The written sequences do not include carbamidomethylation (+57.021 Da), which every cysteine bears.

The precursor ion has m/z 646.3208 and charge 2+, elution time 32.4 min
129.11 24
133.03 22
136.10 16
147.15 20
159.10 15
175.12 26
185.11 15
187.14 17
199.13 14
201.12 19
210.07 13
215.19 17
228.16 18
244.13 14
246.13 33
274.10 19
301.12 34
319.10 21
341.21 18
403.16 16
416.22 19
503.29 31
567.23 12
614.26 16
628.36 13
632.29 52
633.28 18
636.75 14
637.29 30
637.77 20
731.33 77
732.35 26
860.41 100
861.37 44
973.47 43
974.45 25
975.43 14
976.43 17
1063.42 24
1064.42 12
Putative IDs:
1) GTCLEVESGIAR | 99%
Mods: only the fixed ones
Calculated monoisotopic mass: 1290.6238 Da
Mass error: +2.5 ppm
Cleavages seen: 9 of 11
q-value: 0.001
Residues the ladder does not order: G1-T2, G9-I10
Peak identities:
860.41  y8
731.33  y7
632.29  y6
861.37  y8+i
973.47  y9
301.12  b3-H2O
246.13  y2
503.29  y5
637.29  prec-H2O(2+)
732.35  y7+i
175.12  y1
974.45  y9+i
319.10  b3
416.22  y4
341.21  y3-H2O
228.16  y2-H2O
633.28  y6+i
614.26  y6-H2O
159.10  b2
567.23  y10(2+)

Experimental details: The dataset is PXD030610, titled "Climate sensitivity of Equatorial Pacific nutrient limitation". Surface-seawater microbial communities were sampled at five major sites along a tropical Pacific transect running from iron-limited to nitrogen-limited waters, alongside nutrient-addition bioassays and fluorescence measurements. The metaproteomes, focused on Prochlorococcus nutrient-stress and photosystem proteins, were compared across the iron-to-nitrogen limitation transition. 100–120 l seawater filtered on 3 µm and 0.2 µm filters; SDS/HEPES extraction, magnetic bead (SP3) cleanup, trypsin digestion; C18 nanoLC, 100-min gradient, Orbitrap Fusion DDA with ion-trap MS/MS; label-free spectral counting. Digest: trypsin. The instrument used was Orbitrap Fusion. MS2 resolution: low (0.5 m/z tolerance).